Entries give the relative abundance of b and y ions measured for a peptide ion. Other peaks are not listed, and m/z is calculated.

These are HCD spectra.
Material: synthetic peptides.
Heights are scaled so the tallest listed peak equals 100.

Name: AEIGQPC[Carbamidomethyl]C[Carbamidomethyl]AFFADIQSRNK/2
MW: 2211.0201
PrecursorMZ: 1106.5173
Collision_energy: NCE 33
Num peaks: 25
201.087 29 b2
261.156 2 y2
314.171 17 b3
371.193 15 b4
417.257 5 y3
499.251 8 b5
504.289 14 y4
632.347 19 y5
728.854 2 y12 2+
745.432 33 y6
756.334 1 b7
808.869 6 y13 2+
857.395 100 y14 2+
860.458 21 y7
921.425 2 y15 2+
931.496 29 y8
949.935 14 y16 2+
987.402 2 b9
1006.477 15 y17 2+
1078.564 30 y9
1225.632 22 y10
1296.670 17 y11
1456.700 12 y12
1616.731 2 y13
1713.784 28 y14

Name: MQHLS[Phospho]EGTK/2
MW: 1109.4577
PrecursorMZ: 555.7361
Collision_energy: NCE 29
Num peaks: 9
147.113 42 y1
260.106 100 b2
305.182 51 y3
397.165 67 b3
426.187 96 y7 2+
434.225 26 y4
510.249 22 b4
601.223 21 y5
851.366 87 y7

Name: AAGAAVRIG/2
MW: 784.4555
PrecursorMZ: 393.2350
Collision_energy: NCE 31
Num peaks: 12
143.081 26 b2
189.123 2 y2
200.103 23 b3
258.169 2 y5 2+
271.140 5 b4
299.177 2 b7 2+
345.224 5 y3
444.293 20 y4
515.330 43 y5
586.367 13 y6
643.389 100 y7
714.426 9 y8

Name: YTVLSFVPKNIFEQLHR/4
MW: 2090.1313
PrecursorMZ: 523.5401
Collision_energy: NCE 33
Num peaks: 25
156.593 1 y2 2+
175.119 15 y1
265.118 18 b2
312.178 14 y2
341.685 1 y5 2+
364.187 1 b3
415.219 3 y6 2+
425.262 13 y3
427.907 4 y10 3+
528.783 4 y8 2+
538.963 2 y13 3+
553.320 19 y4
576.658 4 y14 3+
592.830 9 y9 2+
641.357 100 y10 2+
682.363 22 y5
690.891 16 y11 2+
764.425 7 y12 2+
807.941 30 y13 2+
829.432 24 y6
864.483 16 y14 2+
942.516 9 y7
1056.558 17 y8
1184.653 4 y9
1281.706 23 y10

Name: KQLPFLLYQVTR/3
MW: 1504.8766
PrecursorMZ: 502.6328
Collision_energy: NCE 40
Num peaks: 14
175.119 44 y1
257.161 6 b2
276.167 26 y2
333.682 2 y5 2+
370.245 33 b3
375.235 57 y3
467.298 13 b4
503.294 94 y4
614.366 54 b5
666.357 100 y5
727.450 36 b6
779.441 33 y6
840.534 8 b7
892.525 6 y7

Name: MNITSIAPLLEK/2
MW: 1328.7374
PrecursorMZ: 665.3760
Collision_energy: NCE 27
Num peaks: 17
147.113 2 y1
246.091 100 b2
276.155 4 y2
359.175 23 b3
389.239 4 y3
460.222 10 b4
486.292 1 y9 2+
547.254 3 b5
599.376 30 y5
660.339 1 b6
670.413 36 y6
731.376 2 b7
783.497 21 y7
870.529 51 y8
971.577 82 y9
1084.661 24 y10
1198.704 4 y11

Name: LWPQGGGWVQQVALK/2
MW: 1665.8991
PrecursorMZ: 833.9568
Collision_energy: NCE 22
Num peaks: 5
300.171 4 b2
684.375 100 y13 2+
777.415 2 y14 2+
1142.632 2 y11
1367.743 6 y13

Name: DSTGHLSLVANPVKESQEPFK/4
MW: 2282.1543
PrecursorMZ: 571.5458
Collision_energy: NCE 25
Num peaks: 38
147.113 2 y1
203.066 21 b2
349.659 1 b7 2+
391.234 10 y3
396.880 11 y10 3+
406.201 4 b8 2+
434.894 5 y11 3+
455.735 6 b9 2+
458.574 1 y12 3+
491.254 3 b10 2+
491.596 3 y13 3+
496.756 6 y8 2+
498.194 3 b5
520.277 3 y4
546.290 3 y9 2+
548.275 2 b11 2+
594.817 79 y10 2+
611.278 3 b6
641.683 9 y17 3+
648.335 3 y5
651.838 41 y11 2+
660.690 18 y18 3+
687.357 79 y12 2+
694.372 100 y19 3+
698.310 9 b7
723.383 14 y20 3+
735.367 7 y6
736.891 29 y13 2+
793.433 5 y14 2+
811.394 23 b8
836.949 15 y15 2+
864.410 10 y7
893.491 8 y16 2+
910.463 11 b9
981.500 5 b10
992.505 8 y8
1095.543 1 b11
1188.626 2 y10

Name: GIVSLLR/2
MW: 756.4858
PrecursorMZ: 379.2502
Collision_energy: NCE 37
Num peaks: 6
171.113 33 b2
175.119 88 y1
288.203 16 y2
401.287 19 y3
488.319 100 y4
587.388 86 y5

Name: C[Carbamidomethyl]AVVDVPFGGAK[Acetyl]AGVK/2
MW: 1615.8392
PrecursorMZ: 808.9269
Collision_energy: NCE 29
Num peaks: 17
147.113 5 y1
232.075 25 b2
331.143 52 b3
374.240 1 y4
430.212 8 b4
487.277 2 y10 2+
544.345 2 y5
545.239 27 b5
644.307 5 b6
672.404 2 y7
729.425 5 y8
876.494 5 y9
973.547 100 y10
1072.615 14 y11
1187.642 22 y12
1286.710 18 y13
1385.779 4 y14

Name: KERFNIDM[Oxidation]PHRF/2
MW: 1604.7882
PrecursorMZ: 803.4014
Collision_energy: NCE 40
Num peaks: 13
166.086 2 y1
258.145 2 b2
322.187 11 y2
414.246 11 b3
452.238 4 b7 2+
459.246 4 y3
556.299 26 y4
561.314 4 b4
675.357 9 b5
703.334 9 y5
720.862 2 b11 2+
788.441 7 b6
903.468 100 b7

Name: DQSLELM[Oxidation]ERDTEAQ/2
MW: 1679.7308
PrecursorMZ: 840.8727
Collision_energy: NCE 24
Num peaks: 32
147.076 86 y1
218.114 100 y2
244.093 69 b2
331.125 40 b3
347.156 11 y3
444.209 13 b4
448.204 6 y4
554.751 2 y9 2+
563.231 4 y5
573.251 29 b5
617.274 3 b10 2+
619.272 2 y10 2+
667.798 10 b11 2+
675.814 7 y11 2+
686.336 14 b6
719.332 43 y6
732.320 32 b12 2+
767.838 40 b13 2+
783.359 5 y13 2+
833.371 9 b7
848.374 33 y7
962.414 8 b8
995.410 49 y8
1108.494 56 y9
1118.515 10 b9
1233.542 7 b10
1237.536 51 y10
1334.589 12 b11
1350.621 13 y11
1437.653 18 y12
1463.632 29 b12
1534.669 20 b13

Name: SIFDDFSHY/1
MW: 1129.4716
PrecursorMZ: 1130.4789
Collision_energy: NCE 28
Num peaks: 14
201.123 6 b2
319.140 100 y2
348.192 3 b3
406.172 59 y3
463.219 3 b4
553.241 31 y4
578.246 13 b5
668.267 29 y5
725.314 7 b6
783.294 19 y6
812.346 11 b7
930.363 34 y7
949.405 45 b8
1043.447 2 y8